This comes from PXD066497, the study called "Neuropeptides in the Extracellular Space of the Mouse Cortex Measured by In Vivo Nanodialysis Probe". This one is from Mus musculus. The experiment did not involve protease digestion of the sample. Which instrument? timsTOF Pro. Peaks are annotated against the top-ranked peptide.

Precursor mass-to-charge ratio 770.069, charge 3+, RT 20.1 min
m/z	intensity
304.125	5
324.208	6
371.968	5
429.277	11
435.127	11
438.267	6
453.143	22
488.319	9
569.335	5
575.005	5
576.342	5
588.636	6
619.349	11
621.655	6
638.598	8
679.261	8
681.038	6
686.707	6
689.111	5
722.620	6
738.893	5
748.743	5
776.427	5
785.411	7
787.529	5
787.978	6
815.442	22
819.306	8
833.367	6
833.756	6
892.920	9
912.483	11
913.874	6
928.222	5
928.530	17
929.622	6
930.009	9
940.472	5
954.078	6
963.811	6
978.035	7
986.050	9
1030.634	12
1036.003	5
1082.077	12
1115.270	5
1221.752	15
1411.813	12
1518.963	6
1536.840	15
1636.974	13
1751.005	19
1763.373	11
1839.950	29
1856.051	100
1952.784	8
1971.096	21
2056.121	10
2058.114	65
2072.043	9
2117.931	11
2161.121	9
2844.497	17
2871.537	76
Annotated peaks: 429.277 [y(4)+]; 435.127 [b(4)-H2O+]; 438.267 [internal PQVL]; 453.143 [b(4)+]; 686.707 [y(19)+++]; 928.530 [y(17)++]; 940.472 [b(17)++]; 986.050 [y(18)++]; 1221.752 [y(11)+]; 1856.051 [y(17)+]; 1971.096 [y(18)+]; 2058.114 [y(19)+]; 2072.043 [b(19)-H2O+]; 2161.121 [y(20)+]
Candidate peptides:
1. FCSDPELASHPQVLNKIPILS (90%)
Modifications: none | Molecular formula: C104H166N26O31S | Theoretical neutral mass: 2307.1933 Da | Intensity explained: 38% | Bonds covered: 6 of 20 | Organism: Mus musculus | Measured neutral mass: 2307.185 Da